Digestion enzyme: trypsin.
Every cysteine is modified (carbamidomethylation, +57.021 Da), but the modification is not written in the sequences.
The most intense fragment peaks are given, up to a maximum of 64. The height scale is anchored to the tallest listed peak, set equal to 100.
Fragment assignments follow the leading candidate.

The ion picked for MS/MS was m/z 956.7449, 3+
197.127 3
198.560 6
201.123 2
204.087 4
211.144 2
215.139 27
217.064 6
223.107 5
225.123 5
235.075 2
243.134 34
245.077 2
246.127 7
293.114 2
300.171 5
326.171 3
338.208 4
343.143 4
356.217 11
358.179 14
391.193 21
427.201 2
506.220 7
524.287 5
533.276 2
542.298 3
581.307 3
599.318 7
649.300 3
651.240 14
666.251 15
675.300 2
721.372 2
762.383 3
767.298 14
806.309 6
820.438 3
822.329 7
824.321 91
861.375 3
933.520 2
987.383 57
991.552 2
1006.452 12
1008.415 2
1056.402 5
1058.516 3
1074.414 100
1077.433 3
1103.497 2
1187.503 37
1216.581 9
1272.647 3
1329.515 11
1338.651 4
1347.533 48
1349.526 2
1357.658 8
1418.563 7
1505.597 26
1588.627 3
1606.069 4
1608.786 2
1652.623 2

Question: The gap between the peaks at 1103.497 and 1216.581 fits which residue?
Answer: Here the gap is 113.084, a match for leucine or isoleucine (L/I) with its residue mass of 113.084.

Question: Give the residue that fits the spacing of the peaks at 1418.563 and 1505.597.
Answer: Taking the difference yields 87.034, in agreement with serine (S), residue mass 87.032.

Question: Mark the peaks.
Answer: {"391.19": "y3 +TDR", "506.22": "y4 +D", "666.25": "y5 +C", "767.30": "y6 +T", "824.32": "y7 +G", "987.38": "y8 +Y", "1074.41": "y9 +S", "1187.50": "y10 +L", "1347.53": "y11 +C", "1418.56": "y12 +A", "1505.60": "y13 +S", "1652.62": "y14 +M(ox)", "243.13": "b2 +EI", "356.22": "b3 +I", "542.30": "b4 +W", "599.32": "b5 +G", "762.38": "b6 +Y", "1006.45": "b8 +ED", "1103.50": "b9 +P", "1216.58": "b10 +L", "806.31": "y7-H2O", "1056.40": "y9-H2O", "1329.52": "y11-H2O", "1588.63": "y14-CH4SO", "225.12": "b2-H2O", "338.21": "b3-H2O", "524.29": "b4-H2O", "581.31": "b5-H2O", "215.14": "a2", "201.12": "LS internal", "211.14": "PL internal", "217.06": "M(ox)S-H2O internal", "235.08": "M(ox)S internal", "245.08": "ED internal", "293.11": "YE internal", "300.17": "IW internal", "326.17": "DPL internal", "358.18": "PLM(ox) internal"}

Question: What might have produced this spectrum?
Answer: EIIWGYEDPLM(ox)SACLSYGTCDTDR (near certain, 99%)

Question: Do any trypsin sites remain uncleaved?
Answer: Missed sites: 0.